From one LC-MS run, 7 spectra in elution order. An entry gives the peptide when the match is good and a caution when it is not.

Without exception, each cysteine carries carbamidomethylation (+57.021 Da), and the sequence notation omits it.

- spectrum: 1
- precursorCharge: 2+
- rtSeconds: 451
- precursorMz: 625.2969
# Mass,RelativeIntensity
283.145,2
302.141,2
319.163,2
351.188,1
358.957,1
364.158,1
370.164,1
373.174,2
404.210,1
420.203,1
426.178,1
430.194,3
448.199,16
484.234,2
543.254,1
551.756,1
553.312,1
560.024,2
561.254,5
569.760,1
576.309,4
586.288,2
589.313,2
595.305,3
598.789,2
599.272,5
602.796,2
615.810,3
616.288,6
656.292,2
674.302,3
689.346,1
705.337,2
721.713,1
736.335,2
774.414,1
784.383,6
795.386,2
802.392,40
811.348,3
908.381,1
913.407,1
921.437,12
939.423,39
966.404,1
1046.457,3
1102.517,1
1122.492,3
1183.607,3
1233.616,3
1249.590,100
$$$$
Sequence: FYHPEKEDGK
Match probability: 0.99
Chemical formula: C57H80N14O18
Matched intensity: 69%
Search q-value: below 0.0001
Neutral mass: 1248.579 Da
Labelled peaks: 1249.590 (precursor), 802.392 (b6), 448.199 (b3), 921.437 (y8-H2O), 784.383 (b6-H2O), 616.288 (precursor-H2O++), 599.272 (PEKED internal), 576.309 (y5), 430.194 (b3-H2O), 674.302 (b5), 1046.457 (b8), 283.145 (a2), 705.337 (y6), 373.174 (KED internal), 319.163 (y3), 656.292 (b5-H2O), 551.756 (y9++), 1102.517 (y9), 913.407 (b7-H2O), 420.203 (a3), 543.254 (y9-NH3++)

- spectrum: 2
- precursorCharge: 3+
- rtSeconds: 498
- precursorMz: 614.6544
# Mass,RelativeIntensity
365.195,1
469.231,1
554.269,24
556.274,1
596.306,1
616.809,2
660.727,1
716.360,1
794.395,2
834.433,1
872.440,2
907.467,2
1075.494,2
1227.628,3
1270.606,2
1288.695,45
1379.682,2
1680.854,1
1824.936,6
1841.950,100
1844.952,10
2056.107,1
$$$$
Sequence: RNPADPQRIPSNPSHR
Match probability: 0.90
Chemical formula: C76H124N30O24
Matched intensity: 82%
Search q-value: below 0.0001
Neutral mass: 1840.941 Da
Labelled peaks: 1841.950 (precursor), 1288.695 (y11), 554.269 (b5), 794.395 (y7), 907.467 (y8), 834.433 (b15++)

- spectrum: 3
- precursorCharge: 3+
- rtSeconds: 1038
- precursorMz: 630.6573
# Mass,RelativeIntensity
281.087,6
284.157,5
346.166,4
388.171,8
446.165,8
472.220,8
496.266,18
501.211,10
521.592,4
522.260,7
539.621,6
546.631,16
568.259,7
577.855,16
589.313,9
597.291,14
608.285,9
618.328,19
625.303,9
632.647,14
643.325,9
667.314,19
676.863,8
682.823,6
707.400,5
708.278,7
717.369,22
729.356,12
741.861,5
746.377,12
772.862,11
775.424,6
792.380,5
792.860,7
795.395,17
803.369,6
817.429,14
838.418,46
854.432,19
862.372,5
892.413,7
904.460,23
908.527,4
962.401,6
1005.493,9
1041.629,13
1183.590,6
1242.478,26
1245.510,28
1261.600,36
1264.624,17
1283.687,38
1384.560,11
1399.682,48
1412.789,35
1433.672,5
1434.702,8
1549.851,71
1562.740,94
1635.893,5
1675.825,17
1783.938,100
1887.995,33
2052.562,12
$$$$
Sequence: TLIYDTSNKHSWTPAR
Match probability: 0.90
Chemical formula: C84H128N24O26
Matched intensity: 25%
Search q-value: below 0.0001
Neutral mass: 1888.950 Da
Labelled peaks: 1562.740 (y13), 1399.682 (y12), 838.418 (y14++), 717.369 (y6), 854.432 (y7), 1675.825 (y14), 772.862 (y13-H2O++), 472.220 (SWTP internal), 1183.590 (y10)

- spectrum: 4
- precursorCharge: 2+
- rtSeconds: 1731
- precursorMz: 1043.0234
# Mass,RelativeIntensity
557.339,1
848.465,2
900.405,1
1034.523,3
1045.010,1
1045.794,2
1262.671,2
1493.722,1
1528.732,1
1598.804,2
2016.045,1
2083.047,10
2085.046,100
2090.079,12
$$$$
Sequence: ASQSISSYLNWYQQKPGK
Match probability: 0.60
Neutral mass: 2084.032 Da
Labelled peaks: 2085.046 (precursor), 1034.523 (y8), 848.465 (y7), 1598.804 (y13), 557.339 (y5), 1528.732 (b13)

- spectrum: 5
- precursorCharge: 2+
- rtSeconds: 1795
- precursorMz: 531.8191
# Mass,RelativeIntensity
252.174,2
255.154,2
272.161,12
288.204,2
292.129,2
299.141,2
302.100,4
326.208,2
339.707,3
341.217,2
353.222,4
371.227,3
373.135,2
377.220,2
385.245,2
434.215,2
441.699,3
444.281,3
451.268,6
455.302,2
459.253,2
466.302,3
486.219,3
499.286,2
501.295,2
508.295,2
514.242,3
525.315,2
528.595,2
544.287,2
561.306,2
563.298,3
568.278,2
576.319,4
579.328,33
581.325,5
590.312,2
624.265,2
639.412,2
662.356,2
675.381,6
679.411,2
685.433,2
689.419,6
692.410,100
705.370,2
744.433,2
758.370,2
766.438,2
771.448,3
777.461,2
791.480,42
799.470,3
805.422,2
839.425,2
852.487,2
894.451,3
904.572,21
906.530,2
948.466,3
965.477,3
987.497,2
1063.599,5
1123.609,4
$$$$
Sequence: SALVLQYLR
Match probability: 0.99
Chemical formula: C49H83N13O13
Matched intensity: 65%
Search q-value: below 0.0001
Neutral mass: 1061.624 Da
Labelled peaks: 692.410 (y5), 791.480 (y6), 579.328 (y4), 904.572 (y7), 272.161 (b3), 451.268 (y3), 675.381 (y5-NH3), 353.222 (b4-H2O), 371.227 (b4), 466.302 (b5-H2O), 292.129 (QY internal), 288.204 (y2), 341.217 (VLQ internal)

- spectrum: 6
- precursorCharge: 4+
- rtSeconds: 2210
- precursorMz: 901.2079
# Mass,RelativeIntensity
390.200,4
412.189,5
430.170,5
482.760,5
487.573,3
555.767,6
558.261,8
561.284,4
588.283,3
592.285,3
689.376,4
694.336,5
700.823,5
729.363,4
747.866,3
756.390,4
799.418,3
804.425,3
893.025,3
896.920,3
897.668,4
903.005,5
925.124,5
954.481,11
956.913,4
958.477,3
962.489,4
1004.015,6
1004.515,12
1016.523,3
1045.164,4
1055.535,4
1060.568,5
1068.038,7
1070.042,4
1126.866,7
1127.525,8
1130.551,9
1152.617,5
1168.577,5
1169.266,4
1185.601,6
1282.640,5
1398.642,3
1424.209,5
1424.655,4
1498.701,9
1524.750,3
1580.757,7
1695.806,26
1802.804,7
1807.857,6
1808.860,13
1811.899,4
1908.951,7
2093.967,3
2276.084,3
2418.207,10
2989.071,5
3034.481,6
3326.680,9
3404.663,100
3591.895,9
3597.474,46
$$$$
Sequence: VVGGEDAKPGQFPWQVVLNGKVDAFCGGSIVNEK
Match probability: 0.60
Neutral mass: 3600.802 Da
Labelled peaks: 3326.680 (b32), 1580.757 (y15), 1185.601 (b12), 555.767 (y10++), 1282.640 (b13), 1168.577 (b12-NH3), 756.390 (b8), 689.376 (y6), 390.200 (y3)

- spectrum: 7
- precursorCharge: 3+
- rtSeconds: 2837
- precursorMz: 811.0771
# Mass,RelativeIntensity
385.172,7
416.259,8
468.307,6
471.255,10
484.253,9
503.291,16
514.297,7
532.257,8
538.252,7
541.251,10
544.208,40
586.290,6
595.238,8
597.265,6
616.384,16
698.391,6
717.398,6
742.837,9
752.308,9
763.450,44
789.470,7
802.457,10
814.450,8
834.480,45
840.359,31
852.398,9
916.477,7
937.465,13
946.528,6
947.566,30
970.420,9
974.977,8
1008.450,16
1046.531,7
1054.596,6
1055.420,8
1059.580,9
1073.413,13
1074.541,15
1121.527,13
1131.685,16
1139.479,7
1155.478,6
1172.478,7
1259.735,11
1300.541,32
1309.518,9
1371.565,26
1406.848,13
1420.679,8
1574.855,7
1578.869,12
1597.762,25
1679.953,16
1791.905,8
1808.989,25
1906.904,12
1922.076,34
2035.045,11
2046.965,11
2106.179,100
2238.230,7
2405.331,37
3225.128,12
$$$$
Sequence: TMADSSYTSEVQAILAFLSLQR
Match probability: 0.90
Chemical formula: C106H171N27O36S
Matched intensity: 30%
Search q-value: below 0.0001
Neutral mass: 2430.209 Da
Labelled peaks: 834.480 (y7), 763.450 (y6), 1300.541 (b12), 947.566 (y8), 1371.565 (b13), 1597.762 (b15), 616.384 (y5), 1131.685 (y10), 503.291 (y4), 1073.413 (b10), 1259.735 (y11), 416.259 (y3), 1172.478 (b11)

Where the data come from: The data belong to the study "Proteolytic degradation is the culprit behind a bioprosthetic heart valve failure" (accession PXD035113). Taxon: Homo sapiens. Enzyme used for proteolysis: trypsin. Acquisition was done on maXis.